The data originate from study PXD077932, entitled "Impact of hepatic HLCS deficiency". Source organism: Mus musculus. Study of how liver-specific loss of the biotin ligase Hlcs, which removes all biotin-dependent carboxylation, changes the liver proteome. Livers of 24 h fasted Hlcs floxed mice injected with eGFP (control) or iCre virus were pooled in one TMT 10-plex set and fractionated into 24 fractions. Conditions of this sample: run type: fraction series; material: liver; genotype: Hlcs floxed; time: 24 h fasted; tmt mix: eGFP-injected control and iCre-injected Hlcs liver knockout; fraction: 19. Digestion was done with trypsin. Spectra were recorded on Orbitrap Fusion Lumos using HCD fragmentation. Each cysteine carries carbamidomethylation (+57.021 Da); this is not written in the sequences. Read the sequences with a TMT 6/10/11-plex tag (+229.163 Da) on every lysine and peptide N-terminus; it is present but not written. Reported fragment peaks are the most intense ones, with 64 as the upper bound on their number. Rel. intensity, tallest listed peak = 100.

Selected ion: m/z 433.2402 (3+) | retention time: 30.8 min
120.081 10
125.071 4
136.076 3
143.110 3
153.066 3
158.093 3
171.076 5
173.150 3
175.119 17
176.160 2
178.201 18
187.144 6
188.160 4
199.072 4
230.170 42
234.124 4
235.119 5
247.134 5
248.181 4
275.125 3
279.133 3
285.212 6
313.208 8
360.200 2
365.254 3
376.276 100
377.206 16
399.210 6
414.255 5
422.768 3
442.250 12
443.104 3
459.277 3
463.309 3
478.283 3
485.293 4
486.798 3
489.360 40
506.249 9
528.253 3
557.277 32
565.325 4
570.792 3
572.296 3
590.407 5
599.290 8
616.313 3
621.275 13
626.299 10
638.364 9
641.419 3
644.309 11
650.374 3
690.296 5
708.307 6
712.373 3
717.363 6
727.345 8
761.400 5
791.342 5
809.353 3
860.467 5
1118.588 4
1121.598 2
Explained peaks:
m/z 376.276: y1
m/z 230.170: whole tag
m/z 489.360: y2
m/z 557.277: b3-CH4SO
m/z 377.206: b1
m/z 621.275: b3
m/z 442.250: b2-CH4SO
m/z 644.309: b4-CH4SO
m/z 506.249: b2
m/z 708.307: b4
m/z 590.407: y3
m/z 690.296: b4-H2O
m/z 791.342: b5-H2O
m/z 809.353: b5
Shortlist:
1. M[Oxidation]EDSTLK [very high, 99%]
Formula: C49[13C]8H98N10[15N]2O19S
Monoisotopic mass: 1296.7001 Da
Share of listed intensity explained: 55%
Cleavages seen: 6 of 6
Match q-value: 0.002
Neutral mass: 1296.699 Da
Residues the ladder does not order: none